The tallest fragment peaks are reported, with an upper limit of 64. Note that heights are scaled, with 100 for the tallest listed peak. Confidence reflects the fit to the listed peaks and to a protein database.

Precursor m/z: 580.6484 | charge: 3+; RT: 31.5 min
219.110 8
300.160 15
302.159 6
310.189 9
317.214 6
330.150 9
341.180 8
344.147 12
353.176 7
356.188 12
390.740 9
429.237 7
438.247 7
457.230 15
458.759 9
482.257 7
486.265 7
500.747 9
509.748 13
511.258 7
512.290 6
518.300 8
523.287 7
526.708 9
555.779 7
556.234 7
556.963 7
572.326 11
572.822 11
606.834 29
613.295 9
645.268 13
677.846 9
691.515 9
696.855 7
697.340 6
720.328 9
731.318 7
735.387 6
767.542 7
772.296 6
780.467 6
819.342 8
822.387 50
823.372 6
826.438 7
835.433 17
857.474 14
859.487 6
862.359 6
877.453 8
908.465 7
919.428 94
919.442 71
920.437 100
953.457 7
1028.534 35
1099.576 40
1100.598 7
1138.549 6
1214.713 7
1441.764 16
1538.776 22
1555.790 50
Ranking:
* AIDDLIAGNPDKAEAVK, 0.90
Formula: C75H126N20O27
Calculated monoisotopic mass: 1738.9101 Da
Intensity explained: 29%
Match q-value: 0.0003
Order taken from the database: D4-L5, P10-E14, A15-K17
Annotated peaks: b3+ = 300.160; y3+ = 317.214; internal PDK = 341.180; internal IDD = 344.147; y8++ = 429.237; internal IDDL = 457.230; y9++ = 486.265; y16+++ = 556.963; y12++ = 606.834; y16-NH3++ = 826.438; y8+ = 857.474; y10+ = 1028.534; y11+ = 1099.576; y15-NH3+ = 1538.776; y15+ = 1555.790

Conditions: organism=Caulobacter vibrioides NA1000. Sample conditions: strain: NA1000; medium: PYE. Proteolysis was carried out with trypsin. Analysis was carried out on timsTOF Pro.